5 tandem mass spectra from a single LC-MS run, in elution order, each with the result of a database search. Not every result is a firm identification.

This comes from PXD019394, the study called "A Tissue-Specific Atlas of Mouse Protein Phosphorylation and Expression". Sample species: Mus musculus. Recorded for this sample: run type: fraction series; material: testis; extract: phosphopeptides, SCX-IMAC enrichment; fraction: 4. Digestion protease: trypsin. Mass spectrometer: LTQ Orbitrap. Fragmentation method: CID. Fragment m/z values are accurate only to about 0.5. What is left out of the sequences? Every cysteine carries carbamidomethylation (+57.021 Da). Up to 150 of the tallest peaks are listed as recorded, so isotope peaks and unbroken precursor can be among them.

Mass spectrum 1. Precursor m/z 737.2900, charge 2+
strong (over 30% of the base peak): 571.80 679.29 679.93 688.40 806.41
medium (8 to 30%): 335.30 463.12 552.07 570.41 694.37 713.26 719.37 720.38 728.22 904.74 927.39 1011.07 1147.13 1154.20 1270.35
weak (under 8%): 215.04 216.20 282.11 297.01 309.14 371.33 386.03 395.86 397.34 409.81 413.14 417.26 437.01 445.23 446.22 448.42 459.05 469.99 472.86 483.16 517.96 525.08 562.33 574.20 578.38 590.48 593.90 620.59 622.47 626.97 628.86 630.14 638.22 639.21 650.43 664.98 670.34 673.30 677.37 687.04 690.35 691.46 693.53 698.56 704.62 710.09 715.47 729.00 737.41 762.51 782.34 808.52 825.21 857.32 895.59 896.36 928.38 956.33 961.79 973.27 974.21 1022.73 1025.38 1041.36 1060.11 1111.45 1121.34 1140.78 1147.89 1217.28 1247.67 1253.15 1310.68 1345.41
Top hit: TPQSSS(ph)PMDQMGK
Est. probability: 0.95
Calculated mass: 1472.5677 Da; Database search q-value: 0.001; Protein's organism: Mus musculus
What each peak is:
y3: 335.30
y4: 463.12
y7: 806.41
y8: 973.27
y10: 1147.13
y10 2+: 574.20
b8: 896.36
b9: 1011.07
b11: 1270.35
y4-H2O: 445.23
y8-NH3: 956.33
b3-H2O: 309.14
b5-H2O: 483.16
b10-H3PO4: 1041.36
parent-H3PO4 2+: 688.40
parent-H2O 2+: 728.22
y8 M+1: 974.21

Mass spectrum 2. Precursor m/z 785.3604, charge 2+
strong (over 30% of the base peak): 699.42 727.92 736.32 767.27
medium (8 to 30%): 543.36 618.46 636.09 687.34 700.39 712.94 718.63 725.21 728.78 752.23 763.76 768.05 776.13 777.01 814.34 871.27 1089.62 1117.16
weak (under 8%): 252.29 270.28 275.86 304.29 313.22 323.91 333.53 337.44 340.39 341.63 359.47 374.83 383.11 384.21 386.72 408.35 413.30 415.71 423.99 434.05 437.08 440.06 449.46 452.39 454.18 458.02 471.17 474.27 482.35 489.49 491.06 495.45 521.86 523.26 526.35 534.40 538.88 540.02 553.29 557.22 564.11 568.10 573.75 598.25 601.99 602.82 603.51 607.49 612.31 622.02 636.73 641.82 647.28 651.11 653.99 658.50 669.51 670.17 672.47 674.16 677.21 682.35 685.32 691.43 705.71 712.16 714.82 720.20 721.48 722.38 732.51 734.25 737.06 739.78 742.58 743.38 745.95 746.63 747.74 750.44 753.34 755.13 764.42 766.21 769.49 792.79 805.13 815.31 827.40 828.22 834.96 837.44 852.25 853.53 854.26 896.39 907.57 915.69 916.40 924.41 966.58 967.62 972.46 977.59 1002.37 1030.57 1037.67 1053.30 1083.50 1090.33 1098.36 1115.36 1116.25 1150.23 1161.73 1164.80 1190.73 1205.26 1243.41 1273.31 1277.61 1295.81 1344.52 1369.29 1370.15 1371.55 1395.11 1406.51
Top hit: ISS(ph)ISSTDPGQLER
Est. probability: 0.90
Runners-up: IS(ph)SISSTDPGQLER - 0.05
The fragments leave the site open.
Calculated mass: 1568.7083 Da; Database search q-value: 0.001; Protein's organism: Mus musculus
What each peak is, assuming the first:
y2: 304.29
y6: 699.42
y7: 814.34
y10: 1089.62
b8: 871.27
y6-NH3: 682.35
b4-H3PO4: 383.11
b6-H3PO4: 557.22
parent-H3PO4 2+: 736.32
parent-H2O 2+: 776.13
b4-H3PO4 M+1: 384.21
y6 M+1: 700.39
y7 M+1: 815.31

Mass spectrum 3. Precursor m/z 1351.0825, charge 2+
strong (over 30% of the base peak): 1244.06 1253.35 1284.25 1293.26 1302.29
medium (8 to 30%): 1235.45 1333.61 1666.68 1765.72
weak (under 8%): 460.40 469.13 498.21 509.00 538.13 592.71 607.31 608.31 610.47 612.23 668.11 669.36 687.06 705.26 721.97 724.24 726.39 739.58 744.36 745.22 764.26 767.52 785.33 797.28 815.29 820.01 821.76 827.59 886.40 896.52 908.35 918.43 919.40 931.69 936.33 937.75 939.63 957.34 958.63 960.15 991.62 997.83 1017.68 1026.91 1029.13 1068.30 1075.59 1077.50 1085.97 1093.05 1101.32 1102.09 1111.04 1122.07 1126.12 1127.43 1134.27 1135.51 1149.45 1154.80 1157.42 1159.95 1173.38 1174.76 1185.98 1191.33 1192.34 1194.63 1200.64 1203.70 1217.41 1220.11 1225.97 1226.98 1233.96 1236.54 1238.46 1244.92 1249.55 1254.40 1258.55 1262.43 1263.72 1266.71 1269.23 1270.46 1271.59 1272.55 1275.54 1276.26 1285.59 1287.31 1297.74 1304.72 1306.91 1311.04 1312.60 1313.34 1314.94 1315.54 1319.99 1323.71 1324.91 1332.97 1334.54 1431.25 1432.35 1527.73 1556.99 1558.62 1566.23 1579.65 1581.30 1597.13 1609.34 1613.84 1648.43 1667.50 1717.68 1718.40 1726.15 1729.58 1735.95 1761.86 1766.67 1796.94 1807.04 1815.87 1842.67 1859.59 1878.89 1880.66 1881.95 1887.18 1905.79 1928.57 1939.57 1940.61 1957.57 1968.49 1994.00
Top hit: S(ph)QSAS(ph)SIDVSTHAPSEAAAGPGSELGK
Est. probability: 0.35
Runners-up: S(ph)QSASS(ph)IDVSTHAPSEAAAGPGSELGK - 0.25; SQS(ph)AS(ph)SIDVSTHAPSEAAAGPGSELGK - 0.15; SQS(ph)ASS(ph)IDVSTHAPSEAAAGPGSELGK - 0.10
The fragments leave the site open.
Protein's organism: Mus musculus
What each peak is, assuming the first:
y8: 744.36
y14: 1270.46
y18: 1666.68
y19: 1765.72
y20: 1880.66
y21: 1994.00
y24 2+: 1159.95
b13: 1431.25
b19: 1957.57
y8-H2O: 726.39
y24-H3PO4 2+: 1111.04
b12-H3PO4: 1262.43
b19-H3PO4: 1859.59
b19-H2O: 1939.57
b25-H3PO4 2+: 1200.64
parent-H3PO4 2+: 1302.29
y8 M+1: 745.22
y14 M+1: 1271.59
b13 M+1: 1432.35
y18 M+1: 1667.50
y19 M+1: 1766.67

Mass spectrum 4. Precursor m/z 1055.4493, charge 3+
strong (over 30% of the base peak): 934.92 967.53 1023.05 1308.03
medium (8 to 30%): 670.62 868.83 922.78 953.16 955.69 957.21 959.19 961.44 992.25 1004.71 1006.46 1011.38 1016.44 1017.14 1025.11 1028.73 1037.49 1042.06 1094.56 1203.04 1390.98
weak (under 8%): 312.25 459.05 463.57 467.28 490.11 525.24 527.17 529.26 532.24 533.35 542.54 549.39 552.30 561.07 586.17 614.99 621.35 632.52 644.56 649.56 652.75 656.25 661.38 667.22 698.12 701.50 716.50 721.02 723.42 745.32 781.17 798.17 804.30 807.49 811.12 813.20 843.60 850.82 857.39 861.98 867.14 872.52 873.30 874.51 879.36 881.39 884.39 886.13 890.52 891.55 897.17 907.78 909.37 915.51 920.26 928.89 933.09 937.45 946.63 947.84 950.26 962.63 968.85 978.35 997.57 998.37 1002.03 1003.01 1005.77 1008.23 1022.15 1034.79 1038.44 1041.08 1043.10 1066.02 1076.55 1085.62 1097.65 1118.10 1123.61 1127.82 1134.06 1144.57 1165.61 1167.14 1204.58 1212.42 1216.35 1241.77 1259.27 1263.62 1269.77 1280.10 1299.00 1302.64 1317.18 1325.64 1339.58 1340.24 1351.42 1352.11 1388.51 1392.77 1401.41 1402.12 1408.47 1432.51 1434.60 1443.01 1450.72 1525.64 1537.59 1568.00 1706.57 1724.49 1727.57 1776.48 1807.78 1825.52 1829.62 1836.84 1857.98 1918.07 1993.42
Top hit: YTPTSPSYSPSS(ph)PEYTPAS(ph)PKYSPTSPK
Est. probability: 0.20
Runners-up: YTPTSPSYSPSS(ph)PEYTPASPKYS(ph)PTSPK - 0.15; YTPTSPSYSPSS(ph)PEYTPASPKYSPTS(ph)PK - 0.10; YTPTSPSYS(ph)PSSPEYTPAS(ph)PKYSPTSPK - 0.10
The fragments leave the site open.
What each peak is, assuming the first:
y9: 1004.71
y12: 1339.58
y12 2+: 670.62
y16 2+: 915.51
y23 2+: 1308.03
y26 2+: 1450.72
y26 3+: 967.53
b13: 1432.51
b18 2+: 997.57
y19-H3PO4 2+: 1042.06
y20-H3PO4 2+: 1085.62
y21-H3PO4 2+: 1167.14
y24-H3PO4 2+: 1302.64
y24-H3PO4 3+: 868.83
b5-H2O: 532.24
b17-H2O 2+: 953.16
b23-H3PO4 2+: 1269.77
y26-H3PO4 3+ or y25 3+: 934.92
parent-H3PO4 3+: 1023.05
y9 M+1: 1005.77

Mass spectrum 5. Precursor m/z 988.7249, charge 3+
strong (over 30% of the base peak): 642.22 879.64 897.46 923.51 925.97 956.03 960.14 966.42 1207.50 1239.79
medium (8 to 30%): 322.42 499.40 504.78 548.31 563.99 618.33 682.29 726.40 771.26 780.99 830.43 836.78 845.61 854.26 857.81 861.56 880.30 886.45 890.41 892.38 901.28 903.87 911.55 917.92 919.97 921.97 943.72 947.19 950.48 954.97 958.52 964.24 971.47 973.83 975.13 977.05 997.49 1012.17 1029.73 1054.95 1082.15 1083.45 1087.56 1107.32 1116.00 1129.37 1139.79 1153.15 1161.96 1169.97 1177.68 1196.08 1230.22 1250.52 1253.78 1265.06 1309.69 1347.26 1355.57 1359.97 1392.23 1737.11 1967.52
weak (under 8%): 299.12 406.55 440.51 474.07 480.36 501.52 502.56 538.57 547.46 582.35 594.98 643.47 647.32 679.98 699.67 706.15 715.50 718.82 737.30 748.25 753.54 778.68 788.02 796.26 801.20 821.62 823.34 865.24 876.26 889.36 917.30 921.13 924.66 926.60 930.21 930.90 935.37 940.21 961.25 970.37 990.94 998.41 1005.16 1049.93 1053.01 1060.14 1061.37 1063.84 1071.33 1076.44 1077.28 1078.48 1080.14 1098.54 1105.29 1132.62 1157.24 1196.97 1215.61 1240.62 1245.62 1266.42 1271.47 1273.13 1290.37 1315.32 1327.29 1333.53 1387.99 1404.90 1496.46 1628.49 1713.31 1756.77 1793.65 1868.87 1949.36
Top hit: SSTCS(ph)S(ph)GEDSVFSHEPLPEEPCLPR
Est. probability: 0.25
Runners-up: SS(ph)TCSS(ph)GEDSVFSHEPLPEEPCLPR - 0.10; S(ph)STCSS(ph)GEDSVFSHEPLPEEPCLPR - 0.10; SS(ph)TCS(ph)SGEDSVFSHEPLPEEPCLPR - 0.10
The fragments leave the site open.
What each peak is, assuming the first:
y5: 642.22
y6: 771.26
y8: 997.49
y8 2+: 499.40
y10: 1207.50
y13 2+: 780.99
y14 2+: 854.26
y15 2+: 903.87
y16 2+: 947.19
y17 2+: 1005.16
y21 2+: 1265.06
y22 3+: 897.46
y24 3+: 960.14
b9: 1071.33
b14: 1628.49
b15 2+: 879.64
b17: 1967.52
b20 2+: 1161.96
b22 2+: 1290.37
b23 2+: 1347.26
y20-H3PO4 2+: 1132.62
b10-H3PO4: 1060.14
b15-H3PO4 2+: 830.43
b17-H3PO4 2+: 935.37
y8 M+1: 998.41